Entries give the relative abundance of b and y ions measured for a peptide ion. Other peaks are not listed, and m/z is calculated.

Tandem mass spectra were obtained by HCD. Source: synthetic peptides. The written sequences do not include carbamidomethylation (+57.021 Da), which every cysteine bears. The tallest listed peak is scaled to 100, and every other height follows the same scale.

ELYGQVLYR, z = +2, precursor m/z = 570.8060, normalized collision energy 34
175.119 33 y1+
243.134 21 b2+
338.182 20 y2+
449.743 2 y7++
451.266 36 y3+
550.335 43 y4+
678.393 20 y5+
735.415 100 y6+
898.478 92 y7+
1011.562 2 y8+

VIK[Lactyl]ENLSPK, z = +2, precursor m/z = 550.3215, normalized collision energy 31
147.113 48 y1+
213.160 16 b2+
244.166 100 y2+
331.198 18 y3+
344.187 1 y6++
385.226 1 b6++
413.276 5 b3+
428.742 5 b7++
444.245 41 y7++
444.282 2 y4+
477.269 11 b8++
500.787 23 y8++
558.325 6 y5+
656.361 1 b5+
687.367 29 y6+
856.477 3 b7+
887.483 73 y7+
953.530 2 b8+
1000.567 10 y8+

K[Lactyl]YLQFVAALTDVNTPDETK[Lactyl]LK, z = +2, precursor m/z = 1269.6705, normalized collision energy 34
147.113 8 y1+
364.187 6 b2+
460.313 22 y3+
902.483 4 y7+
1432.717 100 y12+
1545.801 31 y13+
1616.838 34 y14+
1687.875 23 y15+

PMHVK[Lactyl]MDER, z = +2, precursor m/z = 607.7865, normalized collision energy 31
175.119 38 y1+
229.101 8 b2+
304.162 100 y2+
366.159 24 b3+
419.188 7 y3+
425.210 2 y6++
456.209 6 b7++
465.228 14 b4+
493.740 29 y7++
550.229 22 y4+
559.260 33 y8++
665.344 3 b5+
750.345 44 y5+
796.384 2 b6+
849.413 32 y6+
911.411 9 b7+
1117.513 1 y8+

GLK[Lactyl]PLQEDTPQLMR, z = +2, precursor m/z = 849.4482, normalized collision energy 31
171.113 14 b2+
175.119 12 y1+
306.159 5 y2+
371.229 51 b3+
419.243 2 y3+
495.240 1 y8++
547.302 2 y4+
559.269 5 y9++
581.366 1 b5+
615.811 1 y10++
644.355 17 y5+
664.337 21 y11++
709.424 1 b6+
745.403 23 y6+
764.395 23 y12++
838.467 1 b7+
860.429 20 y7+
989.472 22 y8+
1054.542 1 b9+
1117.531 20 y9+
1230.615 7 y10+
1279.653 1 b11+
1327.667 100 y11+

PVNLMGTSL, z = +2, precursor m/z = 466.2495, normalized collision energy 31
132.102 92 y1+
197.128 29 b2+
219.134 100 y2+
311.171 68 b3+
377.203 2 y4+
424.255 69 b4+
508.244 4 y5+
555.296 19 b5+
612.317 11 b6+
621.328 4 y6+
713.365 8 b7+
800.397 11 b8+

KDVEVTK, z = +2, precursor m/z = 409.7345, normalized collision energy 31
147.113 19 y1+
244.129 21 b2+
248.160 76 y2+
288.174 6 y5++
343.198 12 b3+
347.229 15 y3+
472.240 1 b4+
476.271 79 y4+
575.340 100 y5+
672.356 2 b6+

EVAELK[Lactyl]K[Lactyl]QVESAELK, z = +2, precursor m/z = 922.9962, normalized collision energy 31
147.113 100 y1+
229.118 82 b2+
260.197 44 y2+
300.155 60 b3+
429.198 79 b4+
542.282 22 b5+
547.309 41 y5+
649.846 28 b10++
676.351 60 y6+
742.398 71 b6+
775.420 56 y7+
903.478 90 y8+
942.514 3 b7+
1103.594 51 y9+
1303.710 32 y10+
1545.837 22 y12+

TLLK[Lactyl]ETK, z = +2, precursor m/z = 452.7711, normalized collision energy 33
147.113 20 y1+
215.139 32 b2+
248.160 18 y2+
289.163 1 y4++
328.223 1 b3+
345.705 5 y5++
377.203 17 y3+
402.247 2 y6++
528.339 1 b4+
577.319 44 y4+
690.403 100 y5+
803.487 11 y6+

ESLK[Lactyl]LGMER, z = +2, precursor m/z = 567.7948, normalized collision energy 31
175.119 39 y1+
217.082 10 b2+
304.162 10 y2+
403.215 7 y6++
435.202 5 y3+
459.758 7 y7++
492.223 100 y4+
503.273 5 y8++
530.282 5 b4+
605.308 93 y5+
643.366 2 b5+
805.424 42 y6+
918.508 23 y7+
1005.540 4 y8+

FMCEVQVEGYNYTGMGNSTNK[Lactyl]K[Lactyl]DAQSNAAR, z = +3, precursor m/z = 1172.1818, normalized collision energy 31
175.119 39 y1+
246.156 41 y2+
279.116 15 b2+
317.193 30 y3+
431.236 39 y4+
516.757 1 y9++
518.268 92 y5+
568.189 1 b4+
616.815 8 y10++
646.327 62 y6+
673.837 7 y11++
717.364 58 y7+
724.360 3 y12++
767.876 6 y13++
795.316 1 b6+
832.391 100 y8+
853.409 3 y15++
918.929 2 y16++
947.440 8 y17++
997.963 6 y18++
1032.507 67 y9+
1079.495 3 y19++
1080.449 13 b9+
1136.517 3 y20++
1232.623 21 y10+
1342.077 1 b22++
1346.666 22 y11+
1435.109 1 b24++
1447.714 6 y12+
1534.746 12 y13+
1648.789 1 y14+
1705.810 10 y15+
1893.872 1 y17+
1994.920 1 y18+

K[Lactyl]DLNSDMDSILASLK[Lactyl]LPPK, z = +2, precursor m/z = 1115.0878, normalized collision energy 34
147.113 7 y1+
244.166 28 y2+
316.150 34 b2+
341.218 100 y3+
429.234 20 b3+
454.302 10 y4+
543.277 5 b4+
630.309 4 b5+
654.419 3 y5+
854.535 9 y7+
925.572 7 y8+
1038.656 7 y9+
1353.799 3 y12+
1686.898 3 y15+

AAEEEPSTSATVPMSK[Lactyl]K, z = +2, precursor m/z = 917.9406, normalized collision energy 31
143.081 38 b2+
147.113 8 y1+
272.124 17 b3+
347.229 8 y2+
401.167 18 b4+
434.261 17 y3+
530.209 10 b5+
561.297 2 y10++
565.301 1 y4+
627.262 1 b6+
653.340 1 y12++
662.354 100 y5+
761.423 11 y6+
862.470 10 y7+
882.422 2 y16++
933.507 5 y8+
1020.539 7 y9+
1121.587 5 y10+
1173.527 1 b12+
1305.672 51 y12+
1434.714 2 y13+

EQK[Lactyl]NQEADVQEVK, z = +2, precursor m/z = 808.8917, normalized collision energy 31
147.113 79 y1+
246.181 61 y2+
258.108 56 b2+
375.224 34 y3+
458.225 33 b3+
459.232 10 y8++
503.282 54 y4+
572.267 17 b4+
580.283 7 y10++
602.351 41 y5+
680.341 11 y11++
700.326 20 b5+
717.378 50 y6+
735.839 2 b12++
744.370 40 y12++
788.415 98 y7+
917.457 100 y8+
1015.433 3 b8+
1045.516 39 y9+
1159.559 98 y10+
1359.675 40 y11+